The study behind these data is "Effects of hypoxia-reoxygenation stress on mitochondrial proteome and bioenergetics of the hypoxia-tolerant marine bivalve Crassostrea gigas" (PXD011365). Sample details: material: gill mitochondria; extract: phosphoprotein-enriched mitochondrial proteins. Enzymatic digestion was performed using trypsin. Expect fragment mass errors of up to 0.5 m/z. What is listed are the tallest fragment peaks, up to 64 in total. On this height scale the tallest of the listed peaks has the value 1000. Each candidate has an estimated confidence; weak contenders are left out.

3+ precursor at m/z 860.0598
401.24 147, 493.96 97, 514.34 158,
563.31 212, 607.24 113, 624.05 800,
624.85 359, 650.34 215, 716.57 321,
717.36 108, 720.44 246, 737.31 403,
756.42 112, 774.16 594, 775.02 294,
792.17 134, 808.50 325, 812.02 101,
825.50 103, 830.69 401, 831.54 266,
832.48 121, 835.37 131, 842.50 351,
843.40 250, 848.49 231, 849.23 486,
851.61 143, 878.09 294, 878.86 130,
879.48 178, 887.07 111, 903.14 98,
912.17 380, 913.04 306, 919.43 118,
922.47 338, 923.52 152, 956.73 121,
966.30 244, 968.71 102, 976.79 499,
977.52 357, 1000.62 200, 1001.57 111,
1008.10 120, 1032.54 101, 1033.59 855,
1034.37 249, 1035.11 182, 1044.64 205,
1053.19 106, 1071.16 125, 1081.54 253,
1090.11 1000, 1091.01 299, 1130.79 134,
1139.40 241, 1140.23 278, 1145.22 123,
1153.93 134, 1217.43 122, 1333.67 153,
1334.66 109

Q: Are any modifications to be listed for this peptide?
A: Yes, it carries carbamidomethylation on C17.

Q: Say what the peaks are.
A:
842.50,y7
493.96,y9^2
624.05,y11^2
716.57,y13^2
774.16,y14^2
830.69,y15^2
912.17,y16^2
976.79,y17^2
1139.40,y20^2
514.34,b4
756.42,b6
919.43,b7
1032.54,b8
825.50,b14^2
1153.93,b20^2
1145.22,b20-H2O^2
401.24,y3 or b3

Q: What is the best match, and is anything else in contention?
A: DWVILEYLDGQPYGSHC(cam)GSEPR
Estimated probability: 99%

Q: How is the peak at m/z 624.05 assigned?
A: m/z 624.05 is due to y11^2, that is, the last 11 residues (PYGSHCGSEPR), charge 2+.

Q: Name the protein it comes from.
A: MRH domain-containing protein (A0A8W8KJE6), residues 122 to 143; number of other genes with the same peptide: 1.